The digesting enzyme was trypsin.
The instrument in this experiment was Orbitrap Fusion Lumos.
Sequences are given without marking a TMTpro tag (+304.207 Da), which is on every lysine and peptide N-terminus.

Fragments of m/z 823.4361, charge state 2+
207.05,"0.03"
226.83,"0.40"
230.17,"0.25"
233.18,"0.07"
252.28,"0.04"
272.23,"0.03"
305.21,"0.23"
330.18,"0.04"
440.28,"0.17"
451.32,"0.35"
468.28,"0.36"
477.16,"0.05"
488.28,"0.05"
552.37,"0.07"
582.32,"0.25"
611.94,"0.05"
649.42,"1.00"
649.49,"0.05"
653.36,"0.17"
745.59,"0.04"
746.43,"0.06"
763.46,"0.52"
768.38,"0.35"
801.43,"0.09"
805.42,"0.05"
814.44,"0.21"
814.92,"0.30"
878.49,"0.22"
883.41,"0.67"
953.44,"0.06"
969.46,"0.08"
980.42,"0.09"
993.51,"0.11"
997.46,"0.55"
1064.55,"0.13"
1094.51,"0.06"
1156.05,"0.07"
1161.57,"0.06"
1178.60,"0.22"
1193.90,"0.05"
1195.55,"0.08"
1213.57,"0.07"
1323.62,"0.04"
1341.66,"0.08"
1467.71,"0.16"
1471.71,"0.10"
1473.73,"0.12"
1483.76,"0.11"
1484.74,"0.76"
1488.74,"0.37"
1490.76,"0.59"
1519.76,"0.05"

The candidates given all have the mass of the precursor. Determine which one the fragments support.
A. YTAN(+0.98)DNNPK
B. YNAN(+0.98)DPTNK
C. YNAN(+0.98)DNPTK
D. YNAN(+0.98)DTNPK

C. b and y ion matches: 4 for A, 12 for B, 16 for C and 12 for D.

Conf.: 99%
Fragment ions: 305.21 [whole tag] | 440.28 [a1] | 451.32 [y1] | 468.28 [b1] | 552.37 [y2] | 582.32 [b2] | 649.42 [y3] | 653.36 [b3] | 746.43 [y4-NH3] | 763.46 [y4] | 768.38 [b4] | 814.44 [precursor-H2O++] | 814.92 [precursor-NH3++] | 878.49 [y5] | 883.41 [b5] | 969.46 [a6] | 980.42 [b6-NH3] | 993.51 [y6] | 997.46 [b6] | 1064.55 [y7] | 1094.51 [b7] | 1161.57 [y8-NH3] | 1178.60 [y8] | 1195.55 [b8]